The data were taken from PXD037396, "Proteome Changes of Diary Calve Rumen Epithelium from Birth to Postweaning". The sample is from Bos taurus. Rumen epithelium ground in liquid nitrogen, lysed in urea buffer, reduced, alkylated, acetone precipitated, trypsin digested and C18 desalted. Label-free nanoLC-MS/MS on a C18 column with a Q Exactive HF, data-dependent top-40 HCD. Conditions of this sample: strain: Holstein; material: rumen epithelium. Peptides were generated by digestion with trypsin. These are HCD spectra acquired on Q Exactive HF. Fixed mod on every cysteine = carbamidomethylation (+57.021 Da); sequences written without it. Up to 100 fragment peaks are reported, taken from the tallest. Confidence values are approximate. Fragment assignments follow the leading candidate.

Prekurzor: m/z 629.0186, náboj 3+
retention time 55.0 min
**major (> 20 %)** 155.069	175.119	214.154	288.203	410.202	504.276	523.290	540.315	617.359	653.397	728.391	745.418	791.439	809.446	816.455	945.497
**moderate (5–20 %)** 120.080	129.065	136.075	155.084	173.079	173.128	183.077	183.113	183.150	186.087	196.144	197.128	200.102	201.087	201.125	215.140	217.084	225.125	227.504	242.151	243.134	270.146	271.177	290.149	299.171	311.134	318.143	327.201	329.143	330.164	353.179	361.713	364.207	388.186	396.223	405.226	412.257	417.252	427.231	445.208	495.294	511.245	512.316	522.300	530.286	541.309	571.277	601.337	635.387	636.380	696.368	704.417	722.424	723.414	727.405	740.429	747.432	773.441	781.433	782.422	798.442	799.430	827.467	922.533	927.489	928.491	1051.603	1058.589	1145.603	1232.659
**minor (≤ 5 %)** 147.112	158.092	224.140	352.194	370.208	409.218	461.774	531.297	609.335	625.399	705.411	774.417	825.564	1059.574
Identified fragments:
- y1, 175.119
- y2, 288.203
- y3, 417.252
- y4, 504.276
- y5, 617.359
- y6, 745.418
- y7, 816.455
- y8, 945.497
- y9, 1058.589
- y10, 1145.603
- y11, 1232.659
- b2, 242.151
- b3, 370.208
- b4, 427.231
- b5, 540.315
- b6, 653.397
- b7, 740.429
- b8, 827.467
- y1-NH3, 158.092
- y2-NH3, 271.177
- y6-H2O, 727.405
- y6-NH3, 728.391
- y6-H2O^2, 364.207
- y7-H2O, 798.442
- y7-NH3, 799.430
- y8-H2O, 927.489
- b2-H2O, 224.140
- b2-NH3, 225.125
- b3-H2O, 352.194
- b3-NH3, 353.179
- b4-H2O, 409.218
- b4-NH3, 410.202
- b5-H2O, 522.300
- b5-NH3, 523.290
- b6-H2O, 635.387
- b6-NH3, 636.380
- b7-H2O, 722.424
- b7-NH3, 723.414
- b8-H2O, 809.446
- b9-H2O, 922.533
- a2, 214.154
- a5, 512.316
- a6, 625.399
- internal-IS-CO, 173.128
- internal-EA-H2O, 183.077
- internal-IS-H2O, 183.113
- internal-QG, 186.087
- internal-AQ, 200.102
- internal-EA, 201.087
- internal-IS, 201.125
- internal-IE-CO, 215.140
- internal-SE, 217.084
- internal-IE, 243.134
- internal-LQG, 299.171
- internal-EAQ-H2O, 311.134
- internal-EAQ, 329.143
- internal-SIE, 330.164
- internal-LQGL, 412.257
Match: QLQGLISSIEAQLSELR
Reliability: low
Could also be: QIQGLISSIEAQLSELR (low)
The sequence fits with Ile and with Leu.